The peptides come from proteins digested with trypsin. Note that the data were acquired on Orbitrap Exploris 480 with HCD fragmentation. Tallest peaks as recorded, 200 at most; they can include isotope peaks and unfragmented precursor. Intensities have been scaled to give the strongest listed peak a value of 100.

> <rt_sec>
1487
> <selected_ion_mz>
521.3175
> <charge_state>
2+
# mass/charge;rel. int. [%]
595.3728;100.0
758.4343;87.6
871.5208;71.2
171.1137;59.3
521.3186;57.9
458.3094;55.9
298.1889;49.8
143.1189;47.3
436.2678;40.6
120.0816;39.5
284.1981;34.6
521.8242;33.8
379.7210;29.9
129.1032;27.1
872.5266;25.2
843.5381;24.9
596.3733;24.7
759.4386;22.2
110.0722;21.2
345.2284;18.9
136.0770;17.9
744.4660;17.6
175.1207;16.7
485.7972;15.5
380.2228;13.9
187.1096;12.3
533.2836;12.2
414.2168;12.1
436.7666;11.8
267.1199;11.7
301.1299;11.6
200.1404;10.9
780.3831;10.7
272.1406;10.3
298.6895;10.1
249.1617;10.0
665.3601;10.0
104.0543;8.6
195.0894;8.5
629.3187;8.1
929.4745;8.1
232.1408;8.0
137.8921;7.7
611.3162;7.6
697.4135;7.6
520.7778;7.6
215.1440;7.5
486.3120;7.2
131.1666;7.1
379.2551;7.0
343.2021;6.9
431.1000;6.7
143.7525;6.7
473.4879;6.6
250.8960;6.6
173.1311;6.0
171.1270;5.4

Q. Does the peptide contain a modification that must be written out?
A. No reportable modification.

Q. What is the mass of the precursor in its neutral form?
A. Multiplying (m/z − 1.00728) by 2 gives a neutral mass of 1040.620 Da.

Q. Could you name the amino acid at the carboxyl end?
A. Arginine, symbol R.

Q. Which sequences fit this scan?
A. AVLYHLLGR, probability 99%

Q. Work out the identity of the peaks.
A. 110.0722 -> imm. H, 136.0770 -> imm. Y, 143.1189 -> a2, 171.1137 -> b2, 175.1207 -> y1, 232.1408 -> y2, 284.1981 -> b3, 298.1889 -> y5++, 298.6895 -> y5++ M+1, 301.1299 -> internal YH, 345.2284 -> y3, 379.7210 -> y6++, 380.2228 -> y6++ M+1, 414.2168 -> internal LYH, 436.2678 -> y7++, 436.7666 -> y7++ M+1, 458.3094 -> y4, 485.7972 -> y8++, 521.3186 -> prec++, 521.8242 -> prec++ M+1, 595.3728 -> y5, 596.3733 -> y5 M+1, 697.4135 -> b6, 758.4343 -> y6, 759.4386 -> y6 M+1, 871.5208 -> y7, 872.5266 -> y7 M+1